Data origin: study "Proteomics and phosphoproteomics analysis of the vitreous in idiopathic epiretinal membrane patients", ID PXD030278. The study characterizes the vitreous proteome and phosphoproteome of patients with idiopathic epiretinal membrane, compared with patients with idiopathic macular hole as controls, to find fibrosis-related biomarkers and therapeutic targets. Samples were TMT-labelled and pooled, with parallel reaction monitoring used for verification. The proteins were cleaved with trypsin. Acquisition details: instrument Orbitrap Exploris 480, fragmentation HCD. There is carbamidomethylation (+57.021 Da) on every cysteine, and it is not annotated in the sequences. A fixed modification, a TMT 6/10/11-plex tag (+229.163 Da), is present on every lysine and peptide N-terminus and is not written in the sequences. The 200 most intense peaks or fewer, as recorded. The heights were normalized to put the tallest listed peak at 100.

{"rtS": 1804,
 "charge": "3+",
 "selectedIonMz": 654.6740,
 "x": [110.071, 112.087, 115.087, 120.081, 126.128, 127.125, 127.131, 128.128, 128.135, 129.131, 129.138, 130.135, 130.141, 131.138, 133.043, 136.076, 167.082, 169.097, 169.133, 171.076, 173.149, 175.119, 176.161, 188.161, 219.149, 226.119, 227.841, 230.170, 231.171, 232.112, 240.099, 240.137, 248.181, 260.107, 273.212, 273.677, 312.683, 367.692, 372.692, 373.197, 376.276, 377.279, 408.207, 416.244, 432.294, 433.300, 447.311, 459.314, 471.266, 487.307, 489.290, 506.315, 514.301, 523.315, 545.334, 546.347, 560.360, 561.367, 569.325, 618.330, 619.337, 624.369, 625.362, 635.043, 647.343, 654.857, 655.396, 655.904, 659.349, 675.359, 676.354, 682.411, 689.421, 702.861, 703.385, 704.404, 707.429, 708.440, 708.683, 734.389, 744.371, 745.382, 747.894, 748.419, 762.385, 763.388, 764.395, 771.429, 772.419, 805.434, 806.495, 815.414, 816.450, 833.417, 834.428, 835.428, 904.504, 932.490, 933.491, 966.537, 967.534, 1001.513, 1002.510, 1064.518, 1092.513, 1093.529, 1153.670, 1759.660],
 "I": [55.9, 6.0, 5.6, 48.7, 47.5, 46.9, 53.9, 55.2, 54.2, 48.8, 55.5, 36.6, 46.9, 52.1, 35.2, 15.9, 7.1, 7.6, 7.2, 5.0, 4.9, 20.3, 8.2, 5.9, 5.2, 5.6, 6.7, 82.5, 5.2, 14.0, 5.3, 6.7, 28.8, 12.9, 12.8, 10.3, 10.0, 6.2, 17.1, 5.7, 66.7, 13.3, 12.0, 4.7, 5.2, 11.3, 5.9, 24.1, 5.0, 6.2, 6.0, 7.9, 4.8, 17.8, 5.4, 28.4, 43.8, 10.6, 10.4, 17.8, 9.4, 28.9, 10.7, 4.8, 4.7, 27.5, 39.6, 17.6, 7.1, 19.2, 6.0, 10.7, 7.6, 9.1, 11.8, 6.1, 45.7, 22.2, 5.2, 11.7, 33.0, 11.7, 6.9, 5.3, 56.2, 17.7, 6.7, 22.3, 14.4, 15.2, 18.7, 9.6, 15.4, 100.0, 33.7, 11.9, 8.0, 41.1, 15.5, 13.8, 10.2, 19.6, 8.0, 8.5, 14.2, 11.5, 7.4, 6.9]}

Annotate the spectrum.
imm F at 120.081; tag reporter at 126.128; tag reporter at 127.125; tag reporter at 127.131; tag reporter at 128.128; tag reporter at 128.135; tag reporter at 129.131; tag reporter at 129.138; tag reporter at 130.135; tag reporter at 130.141; tag reporter at 131.138; imm C(cam) at 133.043; cleaved tag at 230.170; cleaved tag M+1 at 231.171; y3++ at 312.683; y1+ at 376.276; y1+ M+1 at 377.279; y2-CH4SO+ at 459.314; b3+ at 489.290; y2+ at 523.315; y3-CH4SO+ at 560.360; y3-CH4SO+ M+1 at 561.367; b4+ at 618.330; b4+ M+1 at 619.337; y3+ at 624.369; b5+ at 675.359; y4-CH4SO+ at 707.429; a6+ at 734.389; b6-H2O+ at 744.371; b6-H2O+ M+1 at 745.382; b6+ at 762.385; b6+ M+1 at 763.388; b6+ M+2 at 764.395; y4+ at 771.429; y5-CH4SO+ at 806.495; b7-H2O+ at 815.414; b7+ at 833.417; b8+ at 932.490; b8+ M+1 at 933.491; b9+ at 1092.513

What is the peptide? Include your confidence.
1) GTTEGSAVCVFTM(ox)K: 0.99

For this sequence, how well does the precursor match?
The expected m/z is 654.6741, making the error -0.1 ppm.

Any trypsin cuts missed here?
Missed sites: 0.

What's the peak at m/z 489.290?
m/z 489.290 is assigned as b3+, that is, the first 3 residues (GTT), charge 1+.